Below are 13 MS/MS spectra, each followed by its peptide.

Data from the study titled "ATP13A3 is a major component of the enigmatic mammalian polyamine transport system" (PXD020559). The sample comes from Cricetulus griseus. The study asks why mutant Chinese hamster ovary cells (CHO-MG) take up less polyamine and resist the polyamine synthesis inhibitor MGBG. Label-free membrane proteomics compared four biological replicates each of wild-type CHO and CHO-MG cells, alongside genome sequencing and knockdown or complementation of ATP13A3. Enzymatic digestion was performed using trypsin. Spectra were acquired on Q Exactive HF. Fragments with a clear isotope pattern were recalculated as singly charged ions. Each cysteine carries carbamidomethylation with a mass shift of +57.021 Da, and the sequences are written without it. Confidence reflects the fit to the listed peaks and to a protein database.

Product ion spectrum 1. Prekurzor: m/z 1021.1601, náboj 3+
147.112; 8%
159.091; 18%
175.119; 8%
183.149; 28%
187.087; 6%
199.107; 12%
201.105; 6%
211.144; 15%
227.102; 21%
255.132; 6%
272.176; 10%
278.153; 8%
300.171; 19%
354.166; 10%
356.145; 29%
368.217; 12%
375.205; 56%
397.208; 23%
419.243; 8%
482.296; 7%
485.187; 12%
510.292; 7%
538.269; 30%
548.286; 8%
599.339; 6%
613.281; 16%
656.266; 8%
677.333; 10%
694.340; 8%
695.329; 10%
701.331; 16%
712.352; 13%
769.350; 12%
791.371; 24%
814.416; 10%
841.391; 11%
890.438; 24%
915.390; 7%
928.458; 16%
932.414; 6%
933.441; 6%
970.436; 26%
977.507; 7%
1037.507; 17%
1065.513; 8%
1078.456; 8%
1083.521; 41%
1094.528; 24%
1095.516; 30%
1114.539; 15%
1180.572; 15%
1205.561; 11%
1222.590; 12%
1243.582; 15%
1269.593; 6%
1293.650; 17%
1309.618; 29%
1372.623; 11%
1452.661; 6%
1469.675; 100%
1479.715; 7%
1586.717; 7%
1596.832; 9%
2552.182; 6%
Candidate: ADLPLPEEEKVEEIPEEWNLYYPMK [firm, 99%]
Formula: C141H209N29O45S
Bonds covered: 14 of 24
Protein's organism: Cricetulus griseus
Order not fixed by the main ion series: A1-P4, P6-E13
Peak annotations: 147.112 (y1), 159.091 (immonium W), 278.153 (y2), 356.145 (PEE internal), 375.205 (y3), 397.208 (b4), 482.296 (a5), 485.187 (PEEE internal), 510.292 (b5), 538.269 (y4), 613.281 (PEEEK internal), 656.266 (PEEWN internal), 701.331 (y5), 712.352 (PEEEKV internal), 769.350 (PEEWNL internal), 814.416 (y6), 928.458 (y7), 1114.539 (y8), 1243.582 (y9), 1372.623 (y10), 1452.661 (y11-NH3), 1469.675 (y11), 1479.715 (b13), 2552.182 (y20)

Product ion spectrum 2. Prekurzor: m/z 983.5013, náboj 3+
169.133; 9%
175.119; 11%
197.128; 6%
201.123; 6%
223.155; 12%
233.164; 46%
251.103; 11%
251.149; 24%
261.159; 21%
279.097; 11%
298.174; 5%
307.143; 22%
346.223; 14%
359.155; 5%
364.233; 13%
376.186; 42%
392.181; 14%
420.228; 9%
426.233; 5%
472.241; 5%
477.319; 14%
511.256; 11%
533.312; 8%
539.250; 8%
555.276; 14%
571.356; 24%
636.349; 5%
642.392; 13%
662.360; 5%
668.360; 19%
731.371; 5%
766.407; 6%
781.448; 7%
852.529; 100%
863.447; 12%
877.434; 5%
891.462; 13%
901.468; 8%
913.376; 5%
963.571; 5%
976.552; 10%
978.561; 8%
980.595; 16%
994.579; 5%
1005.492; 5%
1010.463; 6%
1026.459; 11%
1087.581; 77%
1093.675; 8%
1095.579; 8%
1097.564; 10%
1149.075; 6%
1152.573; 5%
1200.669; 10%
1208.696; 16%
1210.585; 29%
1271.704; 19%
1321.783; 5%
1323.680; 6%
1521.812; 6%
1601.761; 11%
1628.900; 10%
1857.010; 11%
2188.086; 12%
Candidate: FLDYLSDLCVSNHIAIPVTQELICK [firm, 99%]
Formula: C132H210N32O40S2
Bonds covered: 12 of 24
Order not fixed by the main ion series: F1-L2, S6-I14, P17-V18, T19-Q20, C24-K25
Peak annotations: 233.164 (a2), 261.159 (b2), 298.174 (PVT internal), 307.143 (y2), 359.155 (TQE internal), 376.186 (b3), 392.181 (LDY internal), 420.228 (y3), 426.233 (PVTQ internal), 472.241 (TQEL internal), 511.256 (a4), 533.312 (y4), 539.250 (b4), 555.276 (PVTQE internal), 636.349 (y11²⁺), 662.360 (y5), 668.360 (PVTQEL internal), 891.462 (y7), 1087.581 (y9), 1149.075 (y20²⁺), 1200.669 (y10), 1271.704 (y11)

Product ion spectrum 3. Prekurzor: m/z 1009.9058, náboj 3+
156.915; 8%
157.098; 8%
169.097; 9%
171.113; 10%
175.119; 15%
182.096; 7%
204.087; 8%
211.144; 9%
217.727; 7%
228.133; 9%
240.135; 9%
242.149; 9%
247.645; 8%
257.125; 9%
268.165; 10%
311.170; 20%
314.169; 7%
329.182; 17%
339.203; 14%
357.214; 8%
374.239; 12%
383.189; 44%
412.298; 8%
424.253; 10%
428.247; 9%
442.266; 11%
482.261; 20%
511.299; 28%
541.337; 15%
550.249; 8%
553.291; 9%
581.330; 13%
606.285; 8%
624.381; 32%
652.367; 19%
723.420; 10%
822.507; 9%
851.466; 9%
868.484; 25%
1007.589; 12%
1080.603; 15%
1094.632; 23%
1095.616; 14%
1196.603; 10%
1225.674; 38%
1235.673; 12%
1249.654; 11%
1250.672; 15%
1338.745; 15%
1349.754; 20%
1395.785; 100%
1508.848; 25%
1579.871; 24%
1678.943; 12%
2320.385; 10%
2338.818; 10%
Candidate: VGVTALQQAPAVDVVAIGLMSGQVVIHNIK [firm, 99%]
Formula: C135H231N37O39S
Bonds covered: 18 of 29
Protein's organism: Cricetulus griseus
Order not fixed by the main ion series: V1-G2, V3-T4, Q7-A9, P10-D13, G22-Q23, N28-K30
Peak annotations: 157.098 (b2), 169.097 (AP internal), 171.113 (AV internal), 228.133 (QV internal), 240.135 (APA internal), 242.149 (LQ internal), 257.125 (QQ internal), 268.165 (PAV internal), 314.169 (VDV internal), 329.182 (GVTA internal), 339.203 (b4-H2O), 357.214 (b4), 374.239 (y3), 383.189 (PAVD internal), 428.247 (b5), 482.261 (PAVDV internal), 511.299 (y4), 541.337 (b6), 581.330 (PAVDVV internal), 624.381 (y5), 652.367 (b7-NH3), 822.507 (y7), 851.466 (b9-NH3), 868.484 (b9), 1007.589 (y9), 1080.603 (y21²⁺), 1094.632 (y10), 1225.674 (y11), 1235.673 (y24-NH3²⁺), 1250.672 (b13), 1338.745 (y12), 1349.754 (b14), 1395.785 (y13), 1508.848 (y14), 1579.871 (y15), 1678.943 (y16)

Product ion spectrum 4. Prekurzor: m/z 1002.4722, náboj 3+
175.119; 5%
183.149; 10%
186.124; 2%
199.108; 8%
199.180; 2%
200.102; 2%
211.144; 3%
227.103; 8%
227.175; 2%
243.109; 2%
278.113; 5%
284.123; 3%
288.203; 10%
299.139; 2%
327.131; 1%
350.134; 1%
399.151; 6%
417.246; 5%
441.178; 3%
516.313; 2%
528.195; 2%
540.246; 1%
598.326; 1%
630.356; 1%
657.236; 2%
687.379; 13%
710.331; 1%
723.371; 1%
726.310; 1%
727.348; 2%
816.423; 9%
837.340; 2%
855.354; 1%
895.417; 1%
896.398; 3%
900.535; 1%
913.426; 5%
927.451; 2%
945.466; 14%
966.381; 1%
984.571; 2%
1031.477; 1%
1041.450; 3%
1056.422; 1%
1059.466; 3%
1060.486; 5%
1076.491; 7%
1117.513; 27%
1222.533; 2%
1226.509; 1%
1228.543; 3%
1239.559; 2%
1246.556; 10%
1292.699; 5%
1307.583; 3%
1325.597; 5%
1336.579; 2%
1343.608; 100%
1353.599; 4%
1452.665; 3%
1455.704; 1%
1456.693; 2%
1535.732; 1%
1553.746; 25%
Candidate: LLNQEEGEYYNVPIPEGDEEGNVELR [firm, 99%]
Formula: C130H197N33O49
Bonds covered: 19 of 25
Order not fixed by the main ion series: N3-E8
Peak annotations: 175.119 (y1), 183.149 (PI-CO internal), 199.108 (PE-CO internal), 199.180 (a2), 211.144 (PI internal), 227.103 (PE internal), 227.175 (b2), 243.109 (NQ internal), 278.113 (YN internal), 284.123 (PEG internal), 288.203 (y2), 350.134 (GEY internal), 399.151 (PEGD internal), 417.246 (y3), 441.178 (YYN internal), 516.313 (y4), 528.195 (PEGDE internal), 540.246 (YYNV internal), 630.356 (y5), 657.236 (PEGDEE internal), 687.379 (y6), 710.331 (b6-NH3), 816.423 (y7), 895.417 (b8-H2O), 896.398 (b8-NH3), 913.426 (b8), 927.451 (y8-H2O), 945.466 (y8), 1059.466 (b9-NH3), 1060.486 (y9), 1076.491 (b9), 1117.513 (y10), 1222.533 (b10-NH3), 1228.543 (y11-H2O), 1239.559 (b10), 1246.556 (y11), 1325.597 (y12-H2O), 1336.579 (b11-NH3), 1343.608 (y12), 1353.599 (b11), 1452.665 (b12), 1456.693 (y13), 1535.732 (y14-H2O), 1553.746 (y14)

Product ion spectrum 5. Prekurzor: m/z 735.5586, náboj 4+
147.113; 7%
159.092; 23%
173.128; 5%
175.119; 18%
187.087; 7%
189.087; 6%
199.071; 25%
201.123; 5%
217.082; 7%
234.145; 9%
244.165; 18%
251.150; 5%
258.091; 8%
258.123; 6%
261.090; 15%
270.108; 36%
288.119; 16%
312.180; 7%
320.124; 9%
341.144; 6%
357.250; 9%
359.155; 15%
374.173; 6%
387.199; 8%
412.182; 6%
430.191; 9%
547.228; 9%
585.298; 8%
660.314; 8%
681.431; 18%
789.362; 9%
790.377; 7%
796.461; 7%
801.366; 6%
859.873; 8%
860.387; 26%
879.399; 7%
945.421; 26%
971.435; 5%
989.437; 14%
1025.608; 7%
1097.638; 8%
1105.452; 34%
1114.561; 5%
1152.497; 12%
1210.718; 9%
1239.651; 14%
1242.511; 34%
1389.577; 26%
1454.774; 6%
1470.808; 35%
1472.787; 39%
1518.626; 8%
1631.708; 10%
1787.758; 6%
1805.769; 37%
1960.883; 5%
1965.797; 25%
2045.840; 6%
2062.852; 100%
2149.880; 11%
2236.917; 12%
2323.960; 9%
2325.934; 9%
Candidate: DTAAAWSSSPCSSLEFHCGSSECIHR [firm, 99%]
Formula: C120H179N37O44S3
Bonds covered: 21 of 25
Order not fixed by the main ion series: D1-T2, G19-S20, S21-E22, C23-I24
Peak annotations: 159.092 (immonium W), 173.128 (SL-CO internal), 175.119 (y1), 189.087 (a2), 199.071 (b2-H2O), 201.123 (SL internal), 217.082 (b2), 251.150 (IH internal), 258.091 (PC internal), 258.123 (AW internal), 270.108 (b3-H2O), 288.119 (b3), 312.180 (y2), 341.144 (b4-H2O), 359.155 (b4), 412.182 (b5-H2O), 430.191 (b5), 585.298 (y4), 801.366 (y6), 859.873 (y14²⁺), 945.421 (y8), 1105.452 (y9), 1242.511 (y10), 1389.577 (y11), 1518.626 (y12), 1631.708 (y13), 1787.758 (y15-H2O), 1805.769 (y15), 1965.797 (y16), 2045.840 (y17-NH3), 2062.852 (y17), 2149.880 (y18), 2236.917 (y19), 2323.960 (y20)

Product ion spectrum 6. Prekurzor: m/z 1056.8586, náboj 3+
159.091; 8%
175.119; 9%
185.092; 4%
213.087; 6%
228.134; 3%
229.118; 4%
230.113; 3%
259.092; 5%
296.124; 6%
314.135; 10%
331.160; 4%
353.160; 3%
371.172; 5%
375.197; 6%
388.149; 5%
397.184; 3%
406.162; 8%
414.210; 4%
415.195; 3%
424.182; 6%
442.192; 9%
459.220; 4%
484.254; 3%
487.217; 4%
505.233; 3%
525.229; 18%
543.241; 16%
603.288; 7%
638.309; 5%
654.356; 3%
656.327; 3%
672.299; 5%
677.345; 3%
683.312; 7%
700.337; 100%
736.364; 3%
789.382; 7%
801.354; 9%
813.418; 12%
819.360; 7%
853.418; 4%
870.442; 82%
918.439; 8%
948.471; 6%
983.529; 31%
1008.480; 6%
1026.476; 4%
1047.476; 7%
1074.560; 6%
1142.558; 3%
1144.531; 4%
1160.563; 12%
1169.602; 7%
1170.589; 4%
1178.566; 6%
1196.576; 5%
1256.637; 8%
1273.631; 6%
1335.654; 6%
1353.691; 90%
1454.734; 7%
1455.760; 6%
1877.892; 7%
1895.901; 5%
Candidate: EEFVQWVELLPDTQTPSWLGLPNNAER [firm, 99%]
Formula: C144H214N36O45
Bonds covered: 19 of 26
Order not fixed by the main ion series: Q5-W6, P11-Q14, A25-E26
Peak annotations: 159.091 (immonium W), 175.119 (y1), 185.092 (PS internal), 213.087 (PD internal), 228.134 (VQ internal), 229.118 (VE internal), 230.113 (TQ internal), 259.092 (b2), 296.124 (PDT-H2O internal), 314.135 (PDT internal), 331.160 (TQT internal), 353.160 (PSW-H2O internal), 371.172 (PSW internal), 375.197 (y3), 388.149 (b3-H2O), 397.184 (PNNA internal), 406.162 (b3), 415.195 (WVE internal), 442.192 (PDTQ internal), 484.254 (PSWL internal), 487.217 (b4-H2O), 505.233 (b4), 543.241 (PDTQT internal), 603.288 (y5), 654.356 (PSWLGL internal), 677.345 (y12²⁺), 683.312 (y6-NH3), 700.337 (y6), 801.354 (b6-H2O), 813.418 (y7), 819.360 (b6), 853.418 (y8-NH3), 870.442 (y8), 918.439 (b7), 948.471 (y17²⁺), 983.529 (y9), 1047.476 (b8), 1142.558 (b9-H2O), 1160.563 (b9), 1169.602 (y10), 1256.637 (y11), 1273.631 (b10), 1353.691 (y12), 1454.734 (y13), 1455.760 (y25²⁺), 1877.892 (y17-H2O), 1895.901 (y17)

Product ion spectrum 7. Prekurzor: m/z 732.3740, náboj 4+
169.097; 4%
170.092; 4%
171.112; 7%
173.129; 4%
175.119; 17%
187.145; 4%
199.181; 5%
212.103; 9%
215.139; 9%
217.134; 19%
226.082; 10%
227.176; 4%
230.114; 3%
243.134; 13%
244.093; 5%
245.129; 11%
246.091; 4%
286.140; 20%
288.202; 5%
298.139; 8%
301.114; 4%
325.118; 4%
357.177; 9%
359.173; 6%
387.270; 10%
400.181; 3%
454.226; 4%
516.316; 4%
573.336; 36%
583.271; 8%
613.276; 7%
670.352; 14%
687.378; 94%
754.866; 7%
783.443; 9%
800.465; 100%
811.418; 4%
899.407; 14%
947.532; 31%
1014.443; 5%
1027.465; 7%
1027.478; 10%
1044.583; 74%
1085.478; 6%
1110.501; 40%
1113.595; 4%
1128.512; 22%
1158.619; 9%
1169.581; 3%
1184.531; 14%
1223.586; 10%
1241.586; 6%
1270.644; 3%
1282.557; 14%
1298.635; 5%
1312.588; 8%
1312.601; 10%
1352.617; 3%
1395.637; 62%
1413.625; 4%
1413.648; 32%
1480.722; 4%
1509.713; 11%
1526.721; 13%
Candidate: LGDPAEYAHMVQTIIENPFLNGEVIR [firm, 99%]
Formula: C131H204N34O40S
Bonds covered: 19 of 25
Order not fixed by the main ion series: L1-G2, P4-A5, Y7-M10, I15-E16
Peak annotations: 169.097 (PA internal), 171.112 (b2), 175.119 (y1), 187.145 (TI-CO internal), 199.181 (II-CO internal), 212.103 (NP internal), 215.139 (TI internal), 217.134 (PF-CO internal), 226.082 (EN-H2O internal), 227.176 (II internal), 230.114 (QT internal), 243.134 (IE internal), 244.093 (EN internal), 245.129 (PF internal), 286.140 (b3), 288.202 (y2), 298.139 (PAE internal), 301.114 (NGE internal), 357.177 (IEN internal), 359.173 (MVQ internal), 387.270 (y3), 400.181 (NGEV internal), 454.226 (b5), 516.316 (y4), 573.336 (y5), 583.271 (b6), 670.352 (y6-NH3), 687.378 (y6), 754.866 (b14-H2O²⁺), 783.443 (y7-NH3), 800.465 (y7), 947.532 (y8), 1044.583 (y9), 1085.478 (b10), 1158.619 (y10), 1184.531 (b11), 1270.644 (y11-NH3), 1312.601 (b12), 1395.637 (b13-H2O), 1413.648 (b13), 1509.713 (b14-NH3), 1526.721 (b14)

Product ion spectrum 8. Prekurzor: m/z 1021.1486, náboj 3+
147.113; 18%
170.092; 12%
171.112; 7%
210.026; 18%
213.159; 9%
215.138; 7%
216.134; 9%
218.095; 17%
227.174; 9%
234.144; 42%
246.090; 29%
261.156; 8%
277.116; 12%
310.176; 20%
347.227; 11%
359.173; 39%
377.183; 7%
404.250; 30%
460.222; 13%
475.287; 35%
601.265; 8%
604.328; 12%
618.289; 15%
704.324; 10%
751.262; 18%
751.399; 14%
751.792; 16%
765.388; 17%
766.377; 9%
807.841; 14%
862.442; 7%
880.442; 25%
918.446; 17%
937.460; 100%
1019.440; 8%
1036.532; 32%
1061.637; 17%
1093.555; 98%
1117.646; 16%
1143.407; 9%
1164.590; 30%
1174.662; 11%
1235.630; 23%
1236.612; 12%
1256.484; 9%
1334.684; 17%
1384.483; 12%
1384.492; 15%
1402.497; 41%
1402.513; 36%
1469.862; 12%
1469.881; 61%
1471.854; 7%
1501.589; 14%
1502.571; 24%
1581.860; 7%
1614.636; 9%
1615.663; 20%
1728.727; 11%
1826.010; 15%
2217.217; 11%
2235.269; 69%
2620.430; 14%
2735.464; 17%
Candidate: MNITTRMNNYTGQSDFTLM[Oxidation]GFFIQSK [good, 85%]
Formula: C133H205N35O42S3
Bonds covered: 7 of 25
Protein's organism: Cricetulus griseus
Order not fixed by the main ion series: M1-N2, T5-D15, F16-F22, I23-Q24
Peak annotations: 147.113 (y1), 216.134 (y2-H2O), 218.095 (a2), 234.144 (y2), 246.090 (b2), 359.173 (b3), 460.222 (b4), 475.287 (y4), 1334.684 (y11)

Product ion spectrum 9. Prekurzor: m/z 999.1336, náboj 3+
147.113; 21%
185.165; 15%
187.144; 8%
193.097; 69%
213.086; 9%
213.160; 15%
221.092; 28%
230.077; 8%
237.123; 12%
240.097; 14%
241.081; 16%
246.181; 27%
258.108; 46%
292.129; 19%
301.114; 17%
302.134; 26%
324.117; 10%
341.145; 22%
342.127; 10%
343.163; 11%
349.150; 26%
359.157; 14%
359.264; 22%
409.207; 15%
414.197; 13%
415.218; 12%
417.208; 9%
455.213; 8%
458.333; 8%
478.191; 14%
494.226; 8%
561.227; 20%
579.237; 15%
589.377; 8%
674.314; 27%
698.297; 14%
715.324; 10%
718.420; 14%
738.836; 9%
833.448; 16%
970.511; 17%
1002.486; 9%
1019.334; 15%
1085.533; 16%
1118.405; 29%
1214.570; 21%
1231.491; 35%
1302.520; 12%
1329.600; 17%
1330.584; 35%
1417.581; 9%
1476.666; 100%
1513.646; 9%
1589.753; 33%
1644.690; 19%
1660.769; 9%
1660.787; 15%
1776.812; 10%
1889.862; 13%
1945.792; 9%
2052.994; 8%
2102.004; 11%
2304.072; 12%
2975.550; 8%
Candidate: GYQETISDVLNDAIFDEDHDEMVIVK [firm, 99%]
Formula: C130H199N31O48S
Bonds covered: 21 of 25
Protein's organism: Cricetulus griseus
Order not fixed by the main ion series: G1-Y2, S7-D8, V9-L10, N11-D12
Peak annotations: 147.113 (y1), 185.165 (VL-CO internal), 193.097 (a2), 213.160 (VL internal), 221.092 (b2), 230.077 (ND internal), 240.097 (QE-H2O internal), 246.181 (y2), 258.108 (QE internal), 292.129 (YQ internal), 301.114 (NDA internal), 302.134 (SDV internal), 341.145 (QET-H2O internal), 343.163 (LND internal), 349.150 (b3), 359.157 (QET internal), 359.264 (y3), 414.197 (LNDA internal), 415.218 (ISDV internal), 458.333 (y4), 478.191 (b4), 561.227 (b5-H2O), 579.237 (b5), 589.377 (y5), 674.314 (b6-H2O), 718.420 (y6), 738.836 (y12²⁺), 833.448 (y7), 970.511 (y8), 1085.533 (y9), 1214.570 (y10), 1329.600 (y11), 1476.666 (y12), 1589.753 (y13), 1660.787 (y14), 1889.862 (y16), 2102.004 (y18), 2304.072 (y20)

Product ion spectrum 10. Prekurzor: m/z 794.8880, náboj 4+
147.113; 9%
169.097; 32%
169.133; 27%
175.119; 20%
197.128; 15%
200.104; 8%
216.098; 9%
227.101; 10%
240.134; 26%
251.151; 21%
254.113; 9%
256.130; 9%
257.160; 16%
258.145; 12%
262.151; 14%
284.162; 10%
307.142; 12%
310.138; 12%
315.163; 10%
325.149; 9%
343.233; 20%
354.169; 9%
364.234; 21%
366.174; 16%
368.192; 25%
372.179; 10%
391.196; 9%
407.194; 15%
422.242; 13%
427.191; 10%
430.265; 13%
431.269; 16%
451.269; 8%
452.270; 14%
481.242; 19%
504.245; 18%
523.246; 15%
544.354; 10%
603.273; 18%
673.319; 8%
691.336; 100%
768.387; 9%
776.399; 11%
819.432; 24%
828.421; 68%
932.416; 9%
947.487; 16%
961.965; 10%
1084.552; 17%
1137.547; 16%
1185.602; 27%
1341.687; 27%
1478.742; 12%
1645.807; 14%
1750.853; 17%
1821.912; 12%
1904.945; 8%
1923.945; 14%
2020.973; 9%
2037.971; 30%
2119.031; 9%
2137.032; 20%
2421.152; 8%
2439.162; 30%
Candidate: SSPAAQPVSSQVDTASQGHGVTHQKPASSSSR [firm, 99%]
Formula: C129H210N44O50
Bonds covered: 17 of 31
Protein's organism: Cricetulus griseus
Order not fixed by the main ion series: S1-V8, S9-Q11, S16-Q17, G20-V21, P26-A27
Peak annotations: 169.097 (PA internal), 169.133 (PV-CO internal), 175.119 (y1), 197.128 (PV internal), 200.104 (AQ internal), 216.098 (SQ internal), 240.134 (PAA internal), 254.113 (b3-H2O), 256.130 (SPA internal), 257.160 (QK internal), 258.145 (GVT internal), 262.151 (y2), 284.162 (PVS internal), 315.163 (SQV internal), 325.149 (b4-H2O), 368.192 (PAAQ internal), 523.246 (y5), 673.319 (y7-H2O), 691.336 (y7), 768.387 (y15²⁺), 819.432 (y8), 947.487 (y9), 961.965 (y19²⁺), 1084.552 (y10), 1185.602 (y11), 1341.687 (y13), 1478.742 (y14), 1645.807 (y16-H2O), 1750.853 (y17), 1821.912 (y18), 1904.945 (y19-H2O), 2037.971 (y20), 2119.031 (y21-H2O), 2137.032 (y21), 2421.152 (y24-H2O), 2439.162 (y24)

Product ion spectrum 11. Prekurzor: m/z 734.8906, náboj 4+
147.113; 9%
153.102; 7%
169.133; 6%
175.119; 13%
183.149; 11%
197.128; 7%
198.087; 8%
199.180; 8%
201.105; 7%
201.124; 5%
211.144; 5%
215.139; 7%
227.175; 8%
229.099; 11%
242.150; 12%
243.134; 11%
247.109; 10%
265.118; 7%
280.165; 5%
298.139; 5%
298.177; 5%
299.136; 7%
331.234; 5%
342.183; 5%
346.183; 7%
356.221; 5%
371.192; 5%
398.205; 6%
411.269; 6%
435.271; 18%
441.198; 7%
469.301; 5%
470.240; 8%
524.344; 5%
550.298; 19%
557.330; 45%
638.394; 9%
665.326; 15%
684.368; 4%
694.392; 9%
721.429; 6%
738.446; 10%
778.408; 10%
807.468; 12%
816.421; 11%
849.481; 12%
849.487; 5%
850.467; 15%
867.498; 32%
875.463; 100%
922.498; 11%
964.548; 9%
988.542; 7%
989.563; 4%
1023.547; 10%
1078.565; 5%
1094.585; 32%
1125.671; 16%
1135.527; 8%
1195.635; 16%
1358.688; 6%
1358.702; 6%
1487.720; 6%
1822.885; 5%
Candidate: IPSLLNTQPMLQLEYTATDLHPEALK [firm, 99%]
Formula: C132H214N32O41S
Bonds covered: 17 of 25
Order not fixed by the main ion series: I1-P2, T7-Q8, M10-L13, P22-E23, A24-L25
Peak annotations: 147.113 (y1), 183.149 (a2), 211.144 (b2), 280.165 (b3-H2O), 298.139 (PEA internal), 298.177 (b3), 331.234 (y3), 342.183 (PML internal), 371.192 (QLE internal), 470.240 (QPML internal), 524.344 (b5), 557.330 (y5), 638.394 (b6), 694.392 (y6), 721.429 (b7-H2O), 807.468 (y7), 849.481 (b8-H2O), 850.467 (b8-NH3), 867.498 (b8), 922.498 (y8), 964.548 (b9), 1023.547 (y9), 1078.565 (b10-NH3), 1094.585 (y10), 1195.635 (y11), 1358.688 (y12), 1487.720 (y13)

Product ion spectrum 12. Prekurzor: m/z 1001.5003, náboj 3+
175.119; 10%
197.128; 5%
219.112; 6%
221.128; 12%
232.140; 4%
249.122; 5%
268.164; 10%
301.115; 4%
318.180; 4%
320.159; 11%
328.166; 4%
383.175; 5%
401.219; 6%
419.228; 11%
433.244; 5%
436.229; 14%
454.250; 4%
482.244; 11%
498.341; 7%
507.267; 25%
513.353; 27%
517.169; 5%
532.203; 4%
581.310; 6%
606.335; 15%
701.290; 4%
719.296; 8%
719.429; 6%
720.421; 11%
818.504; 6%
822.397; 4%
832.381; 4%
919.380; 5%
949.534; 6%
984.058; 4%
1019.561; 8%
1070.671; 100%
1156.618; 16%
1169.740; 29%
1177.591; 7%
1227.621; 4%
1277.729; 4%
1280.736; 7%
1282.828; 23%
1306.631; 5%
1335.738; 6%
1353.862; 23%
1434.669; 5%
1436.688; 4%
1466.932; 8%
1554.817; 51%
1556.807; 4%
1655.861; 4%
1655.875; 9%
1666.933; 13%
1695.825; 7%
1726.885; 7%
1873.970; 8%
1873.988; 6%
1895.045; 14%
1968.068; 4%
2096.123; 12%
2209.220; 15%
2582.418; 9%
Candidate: TFADNPGPMVVFATPGMLHAGQSLQIFR [good, 90%]
Formula: C136H208N36O37S2
Bonds covered: 8 of 27
Protein's organism: Cricetulus griseus
Order not fixed by the main ion series: T1-F2, D4-V11, F12-A13, P15-L18, A20-F27
Peak annotations: 175.119 (y1), 221.128 (a2), 249.122 (b2), 301.115 (ADN internal), 318.180 (VFA internal), 320.159 (b3), 328.166 (PMV internal), 383.175 (PGPM internal), 419.228 (VFAT internal), 482.244 (PGPMV internal), 532.203 (b5-NH3), 581.310 (PGPMVV internal), 1019.561 (y9), 1156.618 (y10), 1554.817 (y14), 1655.875 (y15), 1873.970 (y17)

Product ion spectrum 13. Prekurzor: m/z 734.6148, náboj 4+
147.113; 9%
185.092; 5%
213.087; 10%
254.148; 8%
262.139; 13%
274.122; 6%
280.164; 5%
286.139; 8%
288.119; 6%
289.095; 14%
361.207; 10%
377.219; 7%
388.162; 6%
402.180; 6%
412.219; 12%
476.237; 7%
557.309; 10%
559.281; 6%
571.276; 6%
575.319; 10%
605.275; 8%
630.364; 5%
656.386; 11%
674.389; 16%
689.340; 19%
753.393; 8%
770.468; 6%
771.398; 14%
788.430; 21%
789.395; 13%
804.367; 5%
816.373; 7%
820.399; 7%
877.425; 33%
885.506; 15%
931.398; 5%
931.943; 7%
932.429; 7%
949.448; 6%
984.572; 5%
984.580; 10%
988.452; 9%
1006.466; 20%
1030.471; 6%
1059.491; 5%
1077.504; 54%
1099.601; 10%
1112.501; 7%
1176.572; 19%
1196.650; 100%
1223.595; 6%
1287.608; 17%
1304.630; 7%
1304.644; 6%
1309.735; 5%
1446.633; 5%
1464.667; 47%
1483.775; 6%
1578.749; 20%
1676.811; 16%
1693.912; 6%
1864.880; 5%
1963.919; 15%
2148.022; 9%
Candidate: KTFPTVNPSTGEVICQVAEGSKEDVDK [firm, 99%]
Formula: C125H203N33O46S
Bonds covered: 19 of 26
Order not fixed by the main ion series: K1-F3, P4-T5, P8-S9, G11-E12, V13-I14, S21-K22
Peak annotations: 147.113 (y1), 185.092 (PS internal), 262.139 (y2), 274.122 (IC internal), 286.139 (PST internal), 288.119 (TGE internal), 289.095 (CQ internal), 361.207 (y3), 377.219 (b3), 388.162 (CQV internal), 402.180 (ICQ internal), 412.219 (PTVN internal), 476.237 (y4), 557.309 (b5-H2O), 571.276 (PSTGEV internal), 575.319 (b5), 605.275 (y5), 674.389 (b6), 771.398 (b7-NH3), 788.430 (b7), 820.399 (y7), 877.425 (y8), 931.943 (y17²⁺), 988.452 (y9-H2O), 1006.466 (y9), 1059.491 (y10-H2O), 1077.504 (y10), 1176.572 (y11), 1287.608 (y12-NH3), 1304.630 (y12), 1464.667 (y13), 1676.811 (y15), 1963.919 (y18), 2148.022 (y20)